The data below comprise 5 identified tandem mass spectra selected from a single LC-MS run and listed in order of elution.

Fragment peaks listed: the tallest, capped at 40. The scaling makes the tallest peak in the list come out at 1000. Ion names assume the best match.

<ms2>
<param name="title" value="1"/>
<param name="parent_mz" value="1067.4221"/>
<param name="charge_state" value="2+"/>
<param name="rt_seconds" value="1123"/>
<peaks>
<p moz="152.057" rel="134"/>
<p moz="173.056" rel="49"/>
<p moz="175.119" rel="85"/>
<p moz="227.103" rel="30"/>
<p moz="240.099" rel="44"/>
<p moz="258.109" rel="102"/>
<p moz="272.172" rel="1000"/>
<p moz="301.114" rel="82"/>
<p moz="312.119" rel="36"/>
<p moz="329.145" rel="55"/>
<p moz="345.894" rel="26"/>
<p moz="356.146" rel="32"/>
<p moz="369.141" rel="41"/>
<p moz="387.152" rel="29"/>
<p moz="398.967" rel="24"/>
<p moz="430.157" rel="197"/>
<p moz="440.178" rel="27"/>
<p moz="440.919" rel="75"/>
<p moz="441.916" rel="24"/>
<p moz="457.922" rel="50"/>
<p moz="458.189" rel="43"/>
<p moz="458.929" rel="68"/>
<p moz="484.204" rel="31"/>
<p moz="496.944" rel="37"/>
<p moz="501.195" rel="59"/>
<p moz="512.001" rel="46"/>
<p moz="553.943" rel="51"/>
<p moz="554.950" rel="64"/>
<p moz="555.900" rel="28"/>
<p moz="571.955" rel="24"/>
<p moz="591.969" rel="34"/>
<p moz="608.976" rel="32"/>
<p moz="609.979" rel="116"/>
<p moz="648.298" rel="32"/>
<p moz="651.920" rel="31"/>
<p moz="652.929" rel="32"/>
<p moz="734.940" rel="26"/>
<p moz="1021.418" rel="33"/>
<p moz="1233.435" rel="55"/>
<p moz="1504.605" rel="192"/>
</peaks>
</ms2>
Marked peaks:
173.06: b1
175.12: y1
227.10: internal EP
240.10: internal QE-H2O
258.11: internal QE
272.17: y2
301.11: b2
329.15: internal QEA
356.15: internal EPE
369.14: internal EEQ-H2O
387.15: internal EEQ
430.16: b3
458.19: internal QEAE
484.20: internal PEEQ
501.20: b4
648.30: y6
1021.42: y9
1504.61: y13
Peptide call: [Carbamyl]-EQEAEPEEQEEDSSSDPR (99%)
Modifications: carbamylation on the N-terminus | Monoisotopic mass: 2132.8254 Da | Intensity explained: 67% | Protein match: Microfibrillar-associated protein 1 (MFAP1, P55081) | Residues the ladder does not order: P6-Q9, E10-D12, S13-D16

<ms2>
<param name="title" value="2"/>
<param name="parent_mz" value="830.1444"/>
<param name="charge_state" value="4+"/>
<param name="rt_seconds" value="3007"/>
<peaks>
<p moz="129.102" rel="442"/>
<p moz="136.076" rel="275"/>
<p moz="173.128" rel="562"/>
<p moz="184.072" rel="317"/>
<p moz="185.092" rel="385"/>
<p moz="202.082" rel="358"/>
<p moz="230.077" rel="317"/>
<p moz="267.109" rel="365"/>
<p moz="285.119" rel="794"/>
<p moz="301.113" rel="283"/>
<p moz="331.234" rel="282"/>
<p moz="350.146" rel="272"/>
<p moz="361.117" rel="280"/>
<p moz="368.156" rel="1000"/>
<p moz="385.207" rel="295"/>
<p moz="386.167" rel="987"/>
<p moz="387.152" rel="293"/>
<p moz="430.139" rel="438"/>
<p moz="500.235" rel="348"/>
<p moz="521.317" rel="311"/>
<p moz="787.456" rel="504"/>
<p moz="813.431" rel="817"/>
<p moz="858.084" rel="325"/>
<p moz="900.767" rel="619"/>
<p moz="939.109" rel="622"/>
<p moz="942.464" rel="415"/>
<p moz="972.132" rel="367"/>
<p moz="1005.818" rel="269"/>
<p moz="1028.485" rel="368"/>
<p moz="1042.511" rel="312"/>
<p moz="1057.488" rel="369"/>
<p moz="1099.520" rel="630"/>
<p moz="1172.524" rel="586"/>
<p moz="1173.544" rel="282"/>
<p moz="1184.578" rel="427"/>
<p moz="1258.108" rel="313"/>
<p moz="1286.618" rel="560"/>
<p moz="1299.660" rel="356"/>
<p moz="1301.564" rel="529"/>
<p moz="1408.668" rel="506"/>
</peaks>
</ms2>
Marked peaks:
129.10: y1-H2O
136.08: immonium Y
184.07: b2-H2O
202.08: b2
285.12: b3-H2O
301.11: internal DGAG
386.17: b4-H2O
521.32: y4
813.43: y6
858.08: y22+++
900.77: y24+++
939.11: y25+++
942.46: y7
972.13: y26+++
1005.82: y27+++
1057.49: y8
1099.52: y18++
1172.52: y9
1184.58: y20++
1258.11: y21++
1286.62: y22++
1301.56: y10
Peptide call: [Carbamyl]-GTTTVDGAGFGIDRPAELSKEDDEYEAFRK (99%)
Modifications: carbamylation on the N-terminus | Monoisotopic mass: 3316.5484 Da | Intensity explained: 60% | Protein match: SURP and G-patch domain-containing protein 1 (SUGP1, Q8IWZ8) | Residues the ladder does not order: G1-T2, G7-A8, G11-I12, D13-K20, Y25-E26, A27-K30

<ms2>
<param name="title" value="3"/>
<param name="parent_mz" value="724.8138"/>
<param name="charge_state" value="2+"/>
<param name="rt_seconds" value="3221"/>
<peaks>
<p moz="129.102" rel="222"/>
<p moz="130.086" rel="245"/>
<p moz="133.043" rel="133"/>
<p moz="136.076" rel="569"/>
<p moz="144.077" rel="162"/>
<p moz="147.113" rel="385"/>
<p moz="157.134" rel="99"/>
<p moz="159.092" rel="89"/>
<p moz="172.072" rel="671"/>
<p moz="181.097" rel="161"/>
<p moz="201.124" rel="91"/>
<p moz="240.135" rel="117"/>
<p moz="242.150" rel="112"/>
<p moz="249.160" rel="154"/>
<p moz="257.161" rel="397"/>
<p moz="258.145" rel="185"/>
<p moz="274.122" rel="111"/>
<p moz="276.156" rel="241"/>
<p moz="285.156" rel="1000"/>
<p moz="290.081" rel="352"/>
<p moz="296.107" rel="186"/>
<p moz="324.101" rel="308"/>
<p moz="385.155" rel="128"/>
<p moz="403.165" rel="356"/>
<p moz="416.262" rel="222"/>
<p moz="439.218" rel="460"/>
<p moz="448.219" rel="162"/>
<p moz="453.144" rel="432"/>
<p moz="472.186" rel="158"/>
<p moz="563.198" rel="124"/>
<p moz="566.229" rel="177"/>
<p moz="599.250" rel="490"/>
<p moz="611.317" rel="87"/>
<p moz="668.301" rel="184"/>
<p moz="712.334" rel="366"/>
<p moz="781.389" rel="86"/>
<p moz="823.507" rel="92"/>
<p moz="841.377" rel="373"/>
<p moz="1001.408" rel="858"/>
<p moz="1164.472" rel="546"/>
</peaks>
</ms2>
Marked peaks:
129.10: y1-H2O
130.09: y1-NH3
133.04: immonium C(cam)
136.08: immonium Y
144.08: a2
147.11: y1
172.07: b2
257.16: a3
258.15: y2-H2O
274.12: internal LC[Carbamidomethyl]
276.16: y2
285.16: b3
290.08: internal C[Carbamidomethyl]E
296.11: internal YC[Carbamidomethyl]-CO
324.10: internal YC[Carbamidomethyl]
385.16: internal C[Carbamidomethyl]EL-H2O
403.17: internal C[Carbamidomethyl]EL
439.22: y3
448.22: b4
453.14: internal YC[Carbamidomethyl]E
563.20: internal C[Carbamidomethyl]ELC[Carbamidomethyl]
566.23: internal LYC[Carbamidomethyl]E
599.25: y4
712.33: y5
841.38: y6
1001.41: y7
1164.47: y8
Peptide call: [Carbamyl]-GALYC[Carbamidomethyl]ELC[Carbamidomethyl]YEK (99%)
Modifications: carbamylation on the N-terminus, carbamidomethylation on C5 and carbamidomethylation on C8 | Monoisotopic mass: 1447.6112 Da | Intensity explained: 85% | Protein match: PDZ and LIM domain protein 5 (PDLIM5, Q96HC4) | Residues the ladder does not order: G1-A2

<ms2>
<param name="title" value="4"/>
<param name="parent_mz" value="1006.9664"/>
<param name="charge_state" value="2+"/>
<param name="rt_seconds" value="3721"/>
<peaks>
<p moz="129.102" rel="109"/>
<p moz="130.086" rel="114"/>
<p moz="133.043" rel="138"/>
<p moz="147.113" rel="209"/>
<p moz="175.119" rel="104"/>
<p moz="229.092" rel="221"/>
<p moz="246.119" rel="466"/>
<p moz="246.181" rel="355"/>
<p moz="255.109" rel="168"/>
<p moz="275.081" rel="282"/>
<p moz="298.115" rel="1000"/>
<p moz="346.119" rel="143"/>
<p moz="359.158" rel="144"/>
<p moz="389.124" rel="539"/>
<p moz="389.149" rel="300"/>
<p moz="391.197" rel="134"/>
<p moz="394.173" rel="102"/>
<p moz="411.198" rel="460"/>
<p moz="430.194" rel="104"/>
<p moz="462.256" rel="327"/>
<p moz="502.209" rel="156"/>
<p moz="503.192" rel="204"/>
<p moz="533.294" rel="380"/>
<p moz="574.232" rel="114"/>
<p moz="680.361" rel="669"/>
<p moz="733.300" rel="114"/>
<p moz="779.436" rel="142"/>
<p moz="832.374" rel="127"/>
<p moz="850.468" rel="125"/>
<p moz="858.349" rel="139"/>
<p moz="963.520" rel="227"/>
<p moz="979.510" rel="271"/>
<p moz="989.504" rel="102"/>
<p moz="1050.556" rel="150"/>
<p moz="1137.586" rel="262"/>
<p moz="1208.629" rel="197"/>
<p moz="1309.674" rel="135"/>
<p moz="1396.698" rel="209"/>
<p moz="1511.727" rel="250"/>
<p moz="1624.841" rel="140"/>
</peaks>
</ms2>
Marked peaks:
129.10: y1-H2O
130.09: y1-NH3
133.04: immonium C(cam)
147.11: y1
229.09: b2
246.18: y2
275.08: internal NC[Carbamidomethyl]
359.16: internal ASAE
389.12: b3
389.15: internal C[Carbamidomethyl]ID
462.26: y4
502.21: b4
503.19: internal NC[Carbamidomethyl]ID
533.29: y5
680.36: y6
779.44: y7
850.47: y8
858.35: b8-H2O
979.51: y9
1050.56: y10
1137.59: y11
1208.63: y12
1309.67: y13
1396.70: y14
1511.73: y15
Peptide call: [Carbamyl]-ANC[Carbamidomethyl]IDSTASAEAVFASEVK (99%)
Modifications: carbamylation on the N-terminus and carbamidomethylation on C3 | Monoisotopic mass: 2011.9157 Da | Intensity explained: 63% | Protein match: rRNA 2'-O-methyltransferase fibrillarin (FBL, P22087) | Residues the ladder does not order: A1-N2, S16-E17

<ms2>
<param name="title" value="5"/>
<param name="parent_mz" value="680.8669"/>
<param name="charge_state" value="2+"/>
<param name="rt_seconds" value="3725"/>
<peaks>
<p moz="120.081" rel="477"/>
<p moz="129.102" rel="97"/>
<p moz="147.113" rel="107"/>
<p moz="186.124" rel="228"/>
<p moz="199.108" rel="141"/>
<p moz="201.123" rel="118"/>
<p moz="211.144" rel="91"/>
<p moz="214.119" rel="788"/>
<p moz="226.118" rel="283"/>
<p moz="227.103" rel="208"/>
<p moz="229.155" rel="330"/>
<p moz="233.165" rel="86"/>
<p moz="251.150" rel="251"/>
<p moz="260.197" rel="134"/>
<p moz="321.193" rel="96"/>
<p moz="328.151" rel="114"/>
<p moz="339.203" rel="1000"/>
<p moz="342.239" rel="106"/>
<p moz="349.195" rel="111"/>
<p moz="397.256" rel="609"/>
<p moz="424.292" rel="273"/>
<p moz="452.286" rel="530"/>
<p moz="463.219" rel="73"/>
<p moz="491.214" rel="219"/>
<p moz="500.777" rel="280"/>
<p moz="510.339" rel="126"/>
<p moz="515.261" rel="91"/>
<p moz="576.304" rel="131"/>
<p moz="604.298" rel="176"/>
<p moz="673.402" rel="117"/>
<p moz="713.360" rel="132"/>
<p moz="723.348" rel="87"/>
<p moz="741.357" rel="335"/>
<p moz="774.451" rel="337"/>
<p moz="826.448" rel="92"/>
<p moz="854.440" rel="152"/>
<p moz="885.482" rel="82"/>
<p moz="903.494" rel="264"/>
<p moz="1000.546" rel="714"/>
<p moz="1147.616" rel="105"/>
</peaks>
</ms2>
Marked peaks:
120.08: immonium F
129.10: y1-H2O
147.11: y1
186.12: a2
199.11: internal PE-CO
214.12: b2
227.10: internal PE
251.15: internal IH
260.20: y2
328.15: internal PET
397.26: y3
491.21: internal PETY
500.78: y8++
510.34: y4
515.26: internal TYIH
604.30: internal PETYI
673.40: y5
741.36: internal PETYIH
774.45: y6
885.48: y7-H2O
903.49: y7
1000.55: y8
1147.62: y9
Peptide call: [Carbamyl]-GIFPETYIHLK (99%)
Modifications: carbamylation on the N-terminus | Monoisotopic mass: 1359.7187 Da | Intensity explained: 62% | Protein match: Dedicator of cytokinesis protein 5 (DOCK5, Q9H7D0) | Residues the ladder does not order: G1-I2

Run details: Sample source (organism): Homo sapiens. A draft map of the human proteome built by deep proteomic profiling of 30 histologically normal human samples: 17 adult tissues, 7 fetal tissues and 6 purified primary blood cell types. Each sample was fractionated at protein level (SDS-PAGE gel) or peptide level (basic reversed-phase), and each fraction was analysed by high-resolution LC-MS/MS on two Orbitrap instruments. Sample conditions: clinical group: histologically normal; time: adult; material: monocytes; extract: basic reversed-phase peptide fractionation; method: basic reversed-phase fractionation, LTQ Orbitrap Elite; fraction: 19. The protease here was trypsin. The fragments were produced by HCD.